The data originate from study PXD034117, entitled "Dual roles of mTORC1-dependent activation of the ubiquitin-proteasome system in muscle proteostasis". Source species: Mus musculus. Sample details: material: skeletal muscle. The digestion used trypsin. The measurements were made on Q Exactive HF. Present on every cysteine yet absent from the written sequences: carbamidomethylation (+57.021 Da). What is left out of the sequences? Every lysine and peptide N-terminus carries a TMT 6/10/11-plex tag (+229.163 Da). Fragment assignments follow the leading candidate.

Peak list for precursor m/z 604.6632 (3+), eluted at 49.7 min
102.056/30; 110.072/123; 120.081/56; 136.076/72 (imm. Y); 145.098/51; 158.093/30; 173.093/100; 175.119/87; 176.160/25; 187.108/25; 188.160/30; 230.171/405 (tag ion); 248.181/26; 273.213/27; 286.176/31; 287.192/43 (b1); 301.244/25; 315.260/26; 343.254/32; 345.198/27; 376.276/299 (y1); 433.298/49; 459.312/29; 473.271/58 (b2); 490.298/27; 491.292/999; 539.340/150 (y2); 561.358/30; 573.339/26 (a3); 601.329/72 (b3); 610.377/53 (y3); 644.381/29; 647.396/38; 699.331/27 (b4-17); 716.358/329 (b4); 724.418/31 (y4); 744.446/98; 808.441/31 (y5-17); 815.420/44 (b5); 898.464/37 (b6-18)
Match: GWQDVTATNAYK (confidence 0.99)
Modified residues: only the fixed ones
Theoretical neutral mass: 1810.9619 Da
Precursor mass error: +3.2 ppm
Bonds covered: 9 of 11
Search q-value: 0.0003
Protein: Tumor protein D52 (Tpd52, Q62393)
Location: 125-136
Residues whose order the peaks leave open: T6-T8